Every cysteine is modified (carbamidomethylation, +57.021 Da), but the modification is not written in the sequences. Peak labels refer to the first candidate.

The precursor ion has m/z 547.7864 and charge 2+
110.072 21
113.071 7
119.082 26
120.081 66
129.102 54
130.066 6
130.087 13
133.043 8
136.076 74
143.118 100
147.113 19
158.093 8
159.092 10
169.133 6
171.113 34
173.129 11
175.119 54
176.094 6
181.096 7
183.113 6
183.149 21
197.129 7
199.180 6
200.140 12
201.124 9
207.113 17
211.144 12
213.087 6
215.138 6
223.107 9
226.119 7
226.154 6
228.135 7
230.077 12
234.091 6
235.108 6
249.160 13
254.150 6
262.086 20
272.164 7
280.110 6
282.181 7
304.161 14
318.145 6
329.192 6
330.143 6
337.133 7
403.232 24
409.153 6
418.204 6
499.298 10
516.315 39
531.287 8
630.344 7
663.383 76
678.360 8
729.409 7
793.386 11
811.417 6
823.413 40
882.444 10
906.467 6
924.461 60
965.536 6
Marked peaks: y1+ at 175.119, y2+ at 304.161, y3+ at 403.232, y4+ at 516.315, y5+ at 663.383, y6+ at 823.413, y7+ at 924.461, b2+ at 171.113, b3+ at 272.164, y1-NH3+ at 158.093, b3-H2O+ at 254.150, a2+ at 143.118, int. IT-H2O at 197.129, int. IT at 215.138, int. TC-CO at 234.091, int. TC at 262.086, int. TCF at 409.153, F immonium at 120.081, C(cam) immonium at 133.043
Putative IDs: {"GITCFIVER": 0.95}
Mods: only the fixed ones
Formula: C48H79N13O14S
Error: -0.7 ppm
Backbone bonds with an ion: 7 of 8
Precursor neutral mass: 1093.558 Da

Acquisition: The material is from Tenebrio molitor. Sample details: material: ovary; time: 1 days post-eclosion. Peptides were produced with trypsin as the protease. Instrument = Q Exactive HF; fragmentation = HCD.